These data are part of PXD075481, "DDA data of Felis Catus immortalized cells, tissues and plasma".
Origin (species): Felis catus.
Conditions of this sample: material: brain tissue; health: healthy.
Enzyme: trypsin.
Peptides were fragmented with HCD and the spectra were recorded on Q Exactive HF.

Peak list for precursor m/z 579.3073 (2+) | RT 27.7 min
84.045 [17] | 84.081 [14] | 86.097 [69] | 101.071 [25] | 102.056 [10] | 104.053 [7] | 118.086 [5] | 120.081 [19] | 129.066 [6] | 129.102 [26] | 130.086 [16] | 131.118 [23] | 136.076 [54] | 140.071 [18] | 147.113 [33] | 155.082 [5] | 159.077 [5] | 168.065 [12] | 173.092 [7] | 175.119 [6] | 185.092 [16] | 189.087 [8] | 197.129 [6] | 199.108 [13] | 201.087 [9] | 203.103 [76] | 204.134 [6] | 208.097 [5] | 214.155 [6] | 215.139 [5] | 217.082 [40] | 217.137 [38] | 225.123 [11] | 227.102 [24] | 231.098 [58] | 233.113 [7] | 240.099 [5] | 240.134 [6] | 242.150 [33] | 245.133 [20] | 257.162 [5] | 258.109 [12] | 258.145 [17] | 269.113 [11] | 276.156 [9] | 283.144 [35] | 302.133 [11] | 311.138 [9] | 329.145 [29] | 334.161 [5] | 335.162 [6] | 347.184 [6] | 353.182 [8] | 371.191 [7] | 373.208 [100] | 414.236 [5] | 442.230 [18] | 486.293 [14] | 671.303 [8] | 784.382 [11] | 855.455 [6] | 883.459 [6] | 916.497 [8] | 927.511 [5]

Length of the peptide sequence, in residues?
Length: 10 residues.

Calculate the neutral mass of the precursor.
Neutral mass: 1156.600 Da; formula: (m/z − 1.00728) × 2.

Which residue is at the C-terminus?
Lysine [K].

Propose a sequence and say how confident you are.
TEAEQIIPEK - 99%

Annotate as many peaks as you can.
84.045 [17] immonium E-H2O | 84.081 [14] immonium K-NH3 | 86.097 [69] immonium L/I | 101.071 [25] immonium Q | 102.056 [10] immonium E | 104.053 [7] ? | 118.086 [5] ? | 120.081 [19] ? | 129.066 [6] ? | 129.102 [26] y1-H2O | 130.086 [16] y1-NH3 | 131.118 [23] ? | 136.076 [54] ? | 140.071 [18] ? | 147.113 [33] y1 | 155.082 [5] ? | 159.077 [5] ? | 168.065 [12] ? | 173.092 [7] ? | 175.119 [6] ? | 185.092 [16] ? | 189.087 [8] ? | 197.129 [6] ? | 199.108 [13] ? | 201.087 [9] ? | 203.103 [76] a2 | 204.134 [6] ? | 208.097 [5] ? | 214.155 [6] ? | 215.139 [5] ? | 217.082 [40] ? | 217.137 [38] ? | 225.123 [11] ? | 227.102 [24] ? | 231.098 [58] b2 | 233.113 [7] ? | 240.099 [5] ? | 240.134 [6] ? | 242.150 [33] ? | 245.133 [20] ? | 257.162 [5] ? | 258.109 [12] ? | 258.145 [17] y2-H2O | 269.113 [11] ? | 276.156 [9] y2 | 283.144 [35] ? | 302.133 [11] b3 | 311.138 [9] ? | 329.145 [29] AEQ internal | 334.161 [5] ? | 335.162 [6] ? | 347.184 [6] ? | 353.182 [8] EQI-H2O internal | 371.191 [7] EQI internal | 373.208 [100] y3 | 414.236 [5] ? | 442.230 [18] AEQI internal | 486.293 [14] y4 | 671.303 [8] ? | 784.382 [11] ? | 855.455 [6] ? | 883.459 [6] ? | 916.497 [8] ? | 927.511 [5] y8

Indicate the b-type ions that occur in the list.
b2 and b3.

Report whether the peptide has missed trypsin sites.
No missed cleavages.